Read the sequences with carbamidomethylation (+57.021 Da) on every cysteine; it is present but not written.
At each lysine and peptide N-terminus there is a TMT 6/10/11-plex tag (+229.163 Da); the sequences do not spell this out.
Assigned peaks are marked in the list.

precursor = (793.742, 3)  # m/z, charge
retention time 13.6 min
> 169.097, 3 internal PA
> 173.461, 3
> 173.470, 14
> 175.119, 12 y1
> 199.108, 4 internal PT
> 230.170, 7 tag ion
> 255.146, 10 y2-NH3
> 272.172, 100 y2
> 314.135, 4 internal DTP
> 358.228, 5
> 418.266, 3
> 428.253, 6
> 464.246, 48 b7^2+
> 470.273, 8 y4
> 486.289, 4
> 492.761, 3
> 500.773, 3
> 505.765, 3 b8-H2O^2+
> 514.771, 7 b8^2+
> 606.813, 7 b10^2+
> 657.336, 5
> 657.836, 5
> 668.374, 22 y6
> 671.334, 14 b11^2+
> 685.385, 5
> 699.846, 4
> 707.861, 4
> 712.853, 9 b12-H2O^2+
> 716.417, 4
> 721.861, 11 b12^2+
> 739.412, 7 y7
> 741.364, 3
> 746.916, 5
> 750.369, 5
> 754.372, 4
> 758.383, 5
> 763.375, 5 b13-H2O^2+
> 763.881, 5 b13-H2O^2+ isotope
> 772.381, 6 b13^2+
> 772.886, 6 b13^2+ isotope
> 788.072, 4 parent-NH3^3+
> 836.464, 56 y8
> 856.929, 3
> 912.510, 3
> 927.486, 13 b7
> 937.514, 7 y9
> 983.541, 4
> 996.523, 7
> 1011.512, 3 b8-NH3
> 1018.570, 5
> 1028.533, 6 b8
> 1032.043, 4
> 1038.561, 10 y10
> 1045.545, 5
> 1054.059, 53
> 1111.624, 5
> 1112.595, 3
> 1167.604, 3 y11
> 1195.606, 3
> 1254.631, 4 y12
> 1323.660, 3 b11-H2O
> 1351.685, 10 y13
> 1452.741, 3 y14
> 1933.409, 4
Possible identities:
#1 RGPTGNDTPSETTPAPTPTPR (0.99)
Matched intensity: 69%
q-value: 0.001
Source protein: Phospholipid:diacylglycerol acyltransferase-like protein (CTHT_0048370, G0SAZ8)
Taxon: Chaetomium thermophilum
Observed mass: 2378.204 Da
Order taken from the database: R1-D7, P16-T17, P18-T19

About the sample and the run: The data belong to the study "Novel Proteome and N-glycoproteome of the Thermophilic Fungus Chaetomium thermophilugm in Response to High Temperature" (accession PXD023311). The sample is from Thermochaetoides thermophila. Recorded for this sample: strain: CGMCC 3.17990; material: mycelium; medium: CCM medium; time: 3 days growth; temperature: 30, 50 and 55 °C mixed in one TMT set; fraction: 4. Protease: trypsin. The instrument was Q Exactive Plus, and the fragmentation method was HCD.